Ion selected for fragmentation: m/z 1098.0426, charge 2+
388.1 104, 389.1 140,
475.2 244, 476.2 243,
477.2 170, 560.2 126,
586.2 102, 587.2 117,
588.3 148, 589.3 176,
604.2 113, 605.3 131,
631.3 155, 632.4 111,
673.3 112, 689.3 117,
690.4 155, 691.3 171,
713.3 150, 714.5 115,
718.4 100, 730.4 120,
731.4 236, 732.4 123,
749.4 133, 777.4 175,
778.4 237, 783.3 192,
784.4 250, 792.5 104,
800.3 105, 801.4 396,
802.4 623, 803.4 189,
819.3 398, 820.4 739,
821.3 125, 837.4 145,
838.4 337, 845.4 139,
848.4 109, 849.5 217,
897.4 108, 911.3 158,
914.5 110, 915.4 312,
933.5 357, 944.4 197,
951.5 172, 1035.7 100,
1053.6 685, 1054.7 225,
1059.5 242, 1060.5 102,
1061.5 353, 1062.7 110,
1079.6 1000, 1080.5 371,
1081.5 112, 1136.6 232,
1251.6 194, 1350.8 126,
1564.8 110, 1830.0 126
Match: HIDHQTLVDNSFAENVIDK [0.99]
Modifications: none
Chemical formula: C95H147N27O33
Error: +2.4 ppm
Cleavages seen: 6 of 18
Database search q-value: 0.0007
Protein match: NitT/TauT family transport system substrate-binding protein (HNR31_000644, A0A7V9Z4H2)
Position in protein: 317-335
Precursor neutral mass: 2194.071 Da
Ions assigned:
388.1 104 = none, 389.1 140 = none,
475.2 244 = a4, 476.2 243 = none,
477.2 170 = none, 560.2 126 = none,
586.2 102 = none, 587.2 117 = none,
588.3 148 = y5, 589.3 176 = none,
604.2 113 = none, 605.3 131 = none,
631.3 155 = b5, 632.4 111 = none,
673.3 112 = none, 689.3 117 = none,
690.4 155 = none, 691.3 171 = none,
713.3 150 = none, 714.5 115 = none,
718.4 100 = none, 730.4 120 = none,
731.4 236 = none, 732.4 123 = none,
749.4 133 = none, 777.4 175 = none,
778.4 237 = none, 783.3 192 = none,
784.4 250 = none, 792.5 104 = none,
800.3 105 = none, 801.4 396 = none,
802.4 623 = none, 803.4 189 = none,
819.3 398 = none, 820.4 739 = none,
821.3 125 = none, 837.4 145 = none,
838.4 337 = none, 845.4 139 = b7,
848.4 109 = none, 849.5 217 = none,
897.4 108 = none, 911.3 158 = none,
914.5 110 = none, 915.4 312 = y16 2+,
933.5 357 = none, 944.4 197 = b8,
951.5 172 = none, 1035.7 100 = none,
1053.6 685 = none, 1054.7 225 = none,
1059.5 242 = b9, 1060.5 102 = b9 isotope,
1061.5 353 = none, 1062.7 110 = none,
1079.6 1000 = none, 1080.5 371 = none,
1081.5 112 = none, 1136.6 232 = y10,
1251.6 194 = y11, 1350.8 126 = y12,
1564.8 110 = y14, 1830.0 126 = y16

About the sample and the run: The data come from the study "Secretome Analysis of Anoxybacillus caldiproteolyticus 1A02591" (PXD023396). Biological source: Thermaerobacillus caldiproteolyticus. Secreted proteases of a thermophilic deep-sea hydrothermal vent bacterium were surveyed to understand its role in organic nitrogen degradation. The strain was grown in casein medium and the culture supernatant proteome was analysed in a single run. Protease used: trypsin. Mass spectrometer LTQ Orbitrap Elite, fragmentation CID. Fragment m/z values are accurate only to about 0.5.